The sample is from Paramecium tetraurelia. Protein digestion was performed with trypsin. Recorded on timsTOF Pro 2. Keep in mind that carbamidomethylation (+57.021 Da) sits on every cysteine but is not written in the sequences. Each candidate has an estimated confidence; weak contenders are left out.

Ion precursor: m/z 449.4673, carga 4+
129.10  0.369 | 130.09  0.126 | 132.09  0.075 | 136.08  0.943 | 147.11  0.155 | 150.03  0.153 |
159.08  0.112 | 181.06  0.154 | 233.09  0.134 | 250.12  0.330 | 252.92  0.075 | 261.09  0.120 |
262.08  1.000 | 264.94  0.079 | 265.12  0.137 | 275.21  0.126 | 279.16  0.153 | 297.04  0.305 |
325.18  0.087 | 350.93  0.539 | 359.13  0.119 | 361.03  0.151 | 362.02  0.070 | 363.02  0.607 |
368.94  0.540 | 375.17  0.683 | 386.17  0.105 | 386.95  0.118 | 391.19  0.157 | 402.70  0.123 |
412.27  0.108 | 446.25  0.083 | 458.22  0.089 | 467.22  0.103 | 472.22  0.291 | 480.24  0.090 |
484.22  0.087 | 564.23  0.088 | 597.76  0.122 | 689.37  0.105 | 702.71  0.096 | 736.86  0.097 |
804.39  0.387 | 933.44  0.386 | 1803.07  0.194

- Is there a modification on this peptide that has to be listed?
  Yes. Reportable: oxidation on M2.

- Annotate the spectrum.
  129.10 → y(1)-H2O
130.09 → y(1)-NH3
136.08 → Y immonium
147.11 → y(1)
262.08 → b(2)
275.21 → y(2)
325.18 → PIN internal
375.17 → b(3)
391.19 → INY internal
402.70 → y(6)++
412.27 → y(3)
458.22 → y(7)-H2O++
467.22 → y(7)++
472.22 → b(4)
689.37 → y(5)
804.39 → y(6)
933.44 → y(7)

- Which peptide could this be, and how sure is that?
  NM[Oxidation]IPINYEDNYHKK
How sure: secure, 99%